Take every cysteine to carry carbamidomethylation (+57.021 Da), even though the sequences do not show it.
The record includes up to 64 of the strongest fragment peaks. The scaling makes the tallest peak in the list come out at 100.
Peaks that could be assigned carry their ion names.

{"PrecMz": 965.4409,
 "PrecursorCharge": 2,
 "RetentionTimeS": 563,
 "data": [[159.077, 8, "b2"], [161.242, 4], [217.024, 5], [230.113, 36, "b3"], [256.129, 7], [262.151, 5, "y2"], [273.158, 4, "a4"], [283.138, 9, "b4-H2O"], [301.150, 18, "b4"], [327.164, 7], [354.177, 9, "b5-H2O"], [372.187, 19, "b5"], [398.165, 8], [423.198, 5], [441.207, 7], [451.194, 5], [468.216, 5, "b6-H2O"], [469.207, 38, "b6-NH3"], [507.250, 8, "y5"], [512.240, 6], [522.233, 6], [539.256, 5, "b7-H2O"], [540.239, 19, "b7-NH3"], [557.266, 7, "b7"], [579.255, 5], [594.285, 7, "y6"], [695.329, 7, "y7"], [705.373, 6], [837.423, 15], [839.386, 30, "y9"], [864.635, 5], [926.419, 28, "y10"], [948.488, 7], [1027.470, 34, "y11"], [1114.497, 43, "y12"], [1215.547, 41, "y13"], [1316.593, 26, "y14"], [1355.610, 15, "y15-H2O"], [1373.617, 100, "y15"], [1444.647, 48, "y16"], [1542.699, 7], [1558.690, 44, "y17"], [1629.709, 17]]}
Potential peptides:
#1 TGAAANAGTTSTSGSTSGSTSR: firm
Modified residues: none | Monoisotopic mass: 1928.8672 Da | Error: +0.0 ppm | Share of listed intensity explained: 83% | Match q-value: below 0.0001 | Protein's organism: Frankia alni

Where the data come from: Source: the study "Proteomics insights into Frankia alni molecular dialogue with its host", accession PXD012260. In terms of species, the sample is from Frankia alni ACN14a. Conditions of this sample: strain: ACN14a. Proteins were proteolysed with trypsin. Instrument for these spectra: Q Exactive.